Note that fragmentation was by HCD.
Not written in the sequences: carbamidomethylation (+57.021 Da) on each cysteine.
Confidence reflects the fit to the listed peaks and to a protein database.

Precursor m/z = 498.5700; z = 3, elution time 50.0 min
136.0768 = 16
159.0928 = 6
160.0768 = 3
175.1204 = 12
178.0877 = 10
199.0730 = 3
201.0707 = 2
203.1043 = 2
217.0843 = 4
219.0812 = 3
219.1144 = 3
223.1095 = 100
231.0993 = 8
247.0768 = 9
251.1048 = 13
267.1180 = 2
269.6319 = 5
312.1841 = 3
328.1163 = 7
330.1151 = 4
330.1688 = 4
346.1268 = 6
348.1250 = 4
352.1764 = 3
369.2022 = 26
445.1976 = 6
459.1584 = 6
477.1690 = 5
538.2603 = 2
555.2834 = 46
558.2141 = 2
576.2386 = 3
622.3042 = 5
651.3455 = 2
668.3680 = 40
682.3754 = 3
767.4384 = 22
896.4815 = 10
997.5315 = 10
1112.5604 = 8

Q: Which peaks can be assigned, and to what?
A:
175.1204	y1+
312.1841	y2+
369.2022	y3+
555.2834	y4+
668.3680	y5+
767.4384	y6+
896.4815	y7+
997.5315	y8+
1112.5604	y9+
622.3042	y10++
251.1048	b2+
352.1764	y3-NH3+
538.2603	y4-NH3+
269.6319	y4-NH3++
651.3455	y5-NH3+
223.1095	a2+
199.0730	internal-DT-H2O
203.1043	internal-TE-CO
217.0843	internal-DT
219.0812	internal-MD-CO
231.0993	internal-TE
247.0768	internal-MD
328.1163	internal-DTE-H2O
330.1151	internal-MDT-H2O
330.1688	internal-TEV
346.1268	internal-DTE
348.1250	internal-MDT
445.1976	internal-DTEV
477.1690	internal-MDTE
136.0768	imm. Y
159.0928	imm. W

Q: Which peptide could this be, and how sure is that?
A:
#1 SYMDTEVLWGHR (prob. 99%)

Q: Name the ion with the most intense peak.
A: The signal at m/z 223.1095 corresponds to a2+, namely the first 2 residues (SY), charge 1+, minus CO.

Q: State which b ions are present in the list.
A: b2.

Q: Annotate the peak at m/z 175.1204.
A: The annotation at m/z 175.1204 is y1+, which stands for the last residue (R), charge 1+.

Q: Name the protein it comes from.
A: G protein-activated inward rectifier potassium channel 4 (KCNJ5, P48544), residues 321 to 332.